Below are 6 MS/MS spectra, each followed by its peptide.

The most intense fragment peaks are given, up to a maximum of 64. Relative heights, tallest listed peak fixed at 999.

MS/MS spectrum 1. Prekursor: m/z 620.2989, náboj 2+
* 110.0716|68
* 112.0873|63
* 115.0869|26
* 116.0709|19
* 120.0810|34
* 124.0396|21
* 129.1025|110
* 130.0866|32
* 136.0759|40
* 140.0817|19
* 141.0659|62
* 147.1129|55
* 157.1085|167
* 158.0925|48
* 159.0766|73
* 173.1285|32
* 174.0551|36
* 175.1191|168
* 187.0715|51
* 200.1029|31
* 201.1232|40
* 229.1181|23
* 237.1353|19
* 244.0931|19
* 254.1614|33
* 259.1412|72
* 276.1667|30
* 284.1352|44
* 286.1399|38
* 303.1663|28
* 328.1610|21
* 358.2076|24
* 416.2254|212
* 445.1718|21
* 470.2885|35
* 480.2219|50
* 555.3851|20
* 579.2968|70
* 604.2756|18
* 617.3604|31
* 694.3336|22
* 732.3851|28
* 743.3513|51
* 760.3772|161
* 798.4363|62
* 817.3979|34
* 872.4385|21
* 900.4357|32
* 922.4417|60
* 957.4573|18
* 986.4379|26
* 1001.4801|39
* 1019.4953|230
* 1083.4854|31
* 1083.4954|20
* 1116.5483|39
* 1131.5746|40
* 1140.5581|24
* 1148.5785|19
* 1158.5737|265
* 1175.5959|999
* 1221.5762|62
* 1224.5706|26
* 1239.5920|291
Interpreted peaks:
175.12  y1
276.17  y2
480.22  y4
986.44  y8
1083.50  y9
254.16  b2
760.38  b6
817.40  b7
157.11  y1-H2O
158.09  y1-NH3
259.14  y2-NH3
416.23  y4-CH4SO
922.44  y8-CH4SO
1019.50  y9-CH4SO
237.14  b2-NH3
743.35  b6-NH3
900.44  b8-CH4SO
1001.48  b9-CH4SO
732.39  a6
1239.59  prec
112.09  imm R-NH3
120.08  imm F
Assignment: RPPFFDGM[Oxidation]TR (99%)
Chemical formula: C55H82N16O15S

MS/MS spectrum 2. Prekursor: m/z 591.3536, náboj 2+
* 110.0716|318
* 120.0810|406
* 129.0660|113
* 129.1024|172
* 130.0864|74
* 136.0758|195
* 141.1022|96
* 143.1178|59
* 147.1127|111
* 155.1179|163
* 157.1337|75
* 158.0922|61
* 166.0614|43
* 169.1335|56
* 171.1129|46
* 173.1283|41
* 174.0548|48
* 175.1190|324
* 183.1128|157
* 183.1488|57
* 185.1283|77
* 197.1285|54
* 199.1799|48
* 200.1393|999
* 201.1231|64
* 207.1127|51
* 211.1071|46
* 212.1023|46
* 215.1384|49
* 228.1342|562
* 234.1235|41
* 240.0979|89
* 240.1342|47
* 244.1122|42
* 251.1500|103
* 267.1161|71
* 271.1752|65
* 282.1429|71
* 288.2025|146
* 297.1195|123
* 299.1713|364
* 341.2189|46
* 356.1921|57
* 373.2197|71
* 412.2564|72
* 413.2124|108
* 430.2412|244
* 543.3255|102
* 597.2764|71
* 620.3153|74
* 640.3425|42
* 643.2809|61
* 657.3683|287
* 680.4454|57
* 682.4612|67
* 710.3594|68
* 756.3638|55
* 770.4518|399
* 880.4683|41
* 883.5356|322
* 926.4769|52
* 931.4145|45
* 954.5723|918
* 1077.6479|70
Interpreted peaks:
175.12  y1
373.22  y3
430.24  y4
543.33  y5
657.37  y6
770.45  y7
883.54  y8
954.57  y9
228.13  b2
299.17  b3
412.26  b4
158.09  y1-NH3
356.19  y3-NH3
413.21  y4-NH3
640.34  y6-NH3
211.11  b2-NH3
282.14  b3-NH3
200.14  a2
271.18  a3
143.12  internal IG-CO
157.13  internal IA-CO
171.11  internal IG
185.13  internal IA
341.22  internal LLN
Assignment: NIALLNIGPTR (99%)
Chemical formula: C52H92N16O15

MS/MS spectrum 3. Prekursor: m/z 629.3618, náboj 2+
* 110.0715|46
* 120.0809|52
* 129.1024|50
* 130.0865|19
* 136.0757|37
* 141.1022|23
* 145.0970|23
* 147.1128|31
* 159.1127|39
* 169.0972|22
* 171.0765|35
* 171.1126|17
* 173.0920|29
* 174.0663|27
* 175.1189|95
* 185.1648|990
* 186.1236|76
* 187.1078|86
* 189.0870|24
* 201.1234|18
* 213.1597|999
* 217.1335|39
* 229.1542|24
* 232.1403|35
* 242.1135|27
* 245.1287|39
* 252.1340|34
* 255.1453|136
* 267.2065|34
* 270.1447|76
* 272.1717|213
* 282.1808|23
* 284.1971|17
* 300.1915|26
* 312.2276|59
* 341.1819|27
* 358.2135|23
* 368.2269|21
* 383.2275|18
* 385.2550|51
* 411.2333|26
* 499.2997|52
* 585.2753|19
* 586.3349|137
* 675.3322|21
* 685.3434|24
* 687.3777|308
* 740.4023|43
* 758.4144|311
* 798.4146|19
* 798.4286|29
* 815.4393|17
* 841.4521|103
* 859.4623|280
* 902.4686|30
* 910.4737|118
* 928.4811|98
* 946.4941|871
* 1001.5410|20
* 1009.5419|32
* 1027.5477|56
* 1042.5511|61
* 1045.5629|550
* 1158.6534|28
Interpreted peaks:
175.12  y1
272.17  y2
385.26  y3
499.30  y4
586.33  y5
687.38  y6
758.41  y7
859.46  y8
946.49  y9
1045.56  y10
1158.65  y11
213.16  b2
312.23  b3
255.15  y2-NH3
368.23  y3-NH3
740.40  y7-H2O
841.45  y8-H2O
928.48  y9-H2O
1027.55  y10-H2O
185.16  a2
145.10  internal TA-CO
159.11  internal VS-CO
169.10  internal VS-H2O
171.08  internal ST-H2O
173.09  internal TA
187.11  internal VS
189.09  internal ST
282.18  internal LVS-H2O
300.19  internal LVS
Assignment: VLVSTATSNLPR (99%)
Chemical formula: C54H96N16O18

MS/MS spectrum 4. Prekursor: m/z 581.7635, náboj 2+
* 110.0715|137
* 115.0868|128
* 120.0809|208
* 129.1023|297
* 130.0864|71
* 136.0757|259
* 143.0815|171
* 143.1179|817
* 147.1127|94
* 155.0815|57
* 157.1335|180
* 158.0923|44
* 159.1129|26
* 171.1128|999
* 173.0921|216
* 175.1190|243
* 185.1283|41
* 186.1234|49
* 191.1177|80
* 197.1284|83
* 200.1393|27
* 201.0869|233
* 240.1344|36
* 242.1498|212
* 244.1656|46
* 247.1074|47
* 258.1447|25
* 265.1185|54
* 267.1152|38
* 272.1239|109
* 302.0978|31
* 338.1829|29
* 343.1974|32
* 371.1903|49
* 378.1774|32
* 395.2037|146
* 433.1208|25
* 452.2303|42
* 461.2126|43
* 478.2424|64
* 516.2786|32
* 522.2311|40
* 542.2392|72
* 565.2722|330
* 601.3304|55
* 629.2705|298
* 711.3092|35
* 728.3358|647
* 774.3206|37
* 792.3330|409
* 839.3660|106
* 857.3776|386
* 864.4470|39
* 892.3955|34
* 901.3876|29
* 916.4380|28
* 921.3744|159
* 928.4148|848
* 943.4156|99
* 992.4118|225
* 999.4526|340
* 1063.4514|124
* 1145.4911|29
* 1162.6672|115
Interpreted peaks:
175.12  y1
338.18  y2
395.20  y3
542.24  y4
629.27  y5
792.33  y6
921.37  y7
992.41  y8
1063.45  y9
171.11  b2
242.15  b3
371.19  b4
158.09  y1-NH3
378.18  y3-NH3
478.24  y4-CH4SO
565.27  y5-CH4SO
728.34  y6-CH4SO
774.32  y6-H2O
857.38  y7-CH4SO
928.41  y8-CH4SO
999.45  y9-CH4SO
143.12  a2
343.20  a4
115.09  internal AA-CO
143.08  internal AA
173.09  internal AE-CO
201.09  internal AE
272.12  internal AAE
136.08  imm Y
Assignment: VAAEYSM[Oxidation]GYR (99%)
Chemical formula: C50H75N13O17S

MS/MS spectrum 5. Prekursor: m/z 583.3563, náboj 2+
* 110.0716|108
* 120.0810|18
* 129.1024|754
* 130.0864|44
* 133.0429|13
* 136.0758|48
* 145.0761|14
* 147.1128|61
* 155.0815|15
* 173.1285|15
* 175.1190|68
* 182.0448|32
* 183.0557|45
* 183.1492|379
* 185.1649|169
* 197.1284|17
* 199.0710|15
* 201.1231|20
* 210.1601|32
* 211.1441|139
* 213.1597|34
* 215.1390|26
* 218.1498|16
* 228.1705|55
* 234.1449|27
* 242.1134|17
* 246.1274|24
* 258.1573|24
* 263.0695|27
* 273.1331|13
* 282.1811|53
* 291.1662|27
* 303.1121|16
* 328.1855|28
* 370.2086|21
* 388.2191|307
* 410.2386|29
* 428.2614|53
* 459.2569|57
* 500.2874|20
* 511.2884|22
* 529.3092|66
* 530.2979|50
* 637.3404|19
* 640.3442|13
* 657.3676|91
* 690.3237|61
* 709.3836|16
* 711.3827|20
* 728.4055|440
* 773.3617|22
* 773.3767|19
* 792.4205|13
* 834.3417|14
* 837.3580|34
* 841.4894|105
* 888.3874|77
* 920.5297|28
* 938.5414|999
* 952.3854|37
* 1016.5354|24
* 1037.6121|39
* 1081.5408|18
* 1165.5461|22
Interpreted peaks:
175.12  y1
428.26  y4
529.31  y5
657.37  y6
728.41  y7
841.49  y8
938.54  y9
1037.61  y10
228.17  b2
640.34  y6-NH3
711.38  y7-NH3
920.53  y9-H2O
210.16  b2-H2O
211.14  b2-NH3
155.08  internal GP
197.13  internal VP
282.18  internal PIA
410.24  internal PIAQ
511.29  internal PIAQT
Assignment: KVPIAQTGPVR (99%)
Chemical formula: C52H92N16O14

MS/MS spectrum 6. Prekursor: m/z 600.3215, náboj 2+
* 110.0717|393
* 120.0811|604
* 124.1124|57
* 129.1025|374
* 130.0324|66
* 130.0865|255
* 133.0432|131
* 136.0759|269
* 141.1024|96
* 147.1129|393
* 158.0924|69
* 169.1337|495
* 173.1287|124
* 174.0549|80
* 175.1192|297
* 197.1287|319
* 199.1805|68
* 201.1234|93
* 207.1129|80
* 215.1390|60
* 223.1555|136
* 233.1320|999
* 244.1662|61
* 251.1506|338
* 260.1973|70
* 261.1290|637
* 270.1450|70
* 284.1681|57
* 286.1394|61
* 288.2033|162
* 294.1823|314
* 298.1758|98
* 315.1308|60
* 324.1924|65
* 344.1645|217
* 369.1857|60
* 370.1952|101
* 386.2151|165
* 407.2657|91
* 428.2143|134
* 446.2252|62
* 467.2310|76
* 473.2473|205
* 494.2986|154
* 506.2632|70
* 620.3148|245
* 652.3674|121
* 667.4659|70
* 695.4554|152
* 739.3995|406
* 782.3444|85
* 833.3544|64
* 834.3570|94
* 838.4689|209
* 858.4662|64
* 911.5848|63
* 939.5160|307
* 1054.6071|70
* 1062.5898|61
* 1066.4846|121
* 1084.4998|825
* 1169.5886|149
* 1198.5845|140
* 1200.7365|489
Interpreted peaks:
147.11  y1
294.18  y2
407.27  y3
494.30  y4
298.18  y5^2
652.37  y6
739.40  y7
838.47  y8
939.52  y9
261.13  b2
129.10  y1-H2O
130.09  y1-NH3
197.13  b2-CH4SO
344.16  b3-H2O
233.13  a2
120.08  imm F
Assignment: M[Oxidation]LTVSGTSLFK (99%)
Chemical formula: C53H90N12O17S

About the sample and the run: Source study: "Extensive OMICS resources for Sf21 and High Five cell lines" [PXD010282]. Species in the dataset: Spodoptera frugiperda and Trichoplusia ni. The proteins had been digested by trypsin. Where isotope peaks gave a fragment's charge, it was converted to its singly charged m/z.